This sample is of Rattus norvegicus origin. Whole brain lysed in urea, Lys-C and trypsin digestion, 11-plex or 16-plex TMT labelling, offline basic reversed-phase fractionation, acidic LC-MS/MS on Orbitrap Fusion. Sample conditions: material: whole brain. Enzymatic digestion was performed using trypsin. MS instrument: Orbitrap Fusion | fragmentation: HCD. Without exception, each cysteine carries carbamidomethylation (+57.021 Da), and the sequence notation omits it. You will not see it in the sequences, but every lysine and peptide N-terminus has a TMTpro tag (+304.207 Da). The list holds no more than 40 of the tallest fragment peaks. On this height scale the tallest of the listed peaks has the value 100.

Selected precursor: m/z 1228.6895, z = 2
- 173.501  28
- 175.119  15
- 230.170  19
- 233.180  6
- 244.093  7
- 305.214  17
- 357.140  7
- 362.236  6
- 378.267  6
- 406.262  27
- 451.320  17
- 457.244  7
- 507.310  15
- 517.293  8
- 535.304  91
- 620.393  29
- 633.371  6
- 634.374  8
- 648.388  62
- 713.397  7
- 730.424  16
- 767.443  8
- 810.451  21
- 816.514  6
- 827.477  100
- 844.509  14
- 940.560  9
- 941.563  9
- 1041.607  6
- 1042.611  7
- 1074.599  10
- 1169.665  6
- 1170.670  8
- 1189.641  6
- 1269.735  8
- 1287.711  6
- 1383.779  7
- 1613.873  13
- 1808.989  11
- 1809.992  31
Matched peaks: {"y(1) +R": 175.119, "y(5)": 633.371, "y(6) +P": 730.424, "y(7) +P": 827.477, "y(8) +I": 940.560, "y(9) +T": 1041.607, "y(10) +Q": 1169.665, "y(16)": 1808.989, "b(1) +T": 406.262, "b(2) +E": 535.304, "b(3) +L": 648.388, "b(5) +PV": 844.509, "b(7) +TE": 1074.599, "b(9) +NV": 1287.711, "y(6)-NH3": 713.397, "y(7)-NH3": 810.451, "b(2)-H2O": 517.293, "a(1)": 378.267, "a(2)": 507.310, "a(3)": 620.393, "a(5)": 816.514, "int EN": 244.093, "int PPYV": 457.244, "intact tag": 305.214, "y(8) M+1": 941.563, "y(9) M+1": 1042.611, "y(10) M+1": 1170.670}
Peptide: TELPVTENVQTIPPPYVVR
Match confidence: very high, 99%
Competing matches: none found
Theoretical neutral mass: 2455.3647 Da | Intensity explained: 76% | Bond coverage: 12 of 18 | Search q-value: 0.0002 | Neutral mass: 2455.364 Da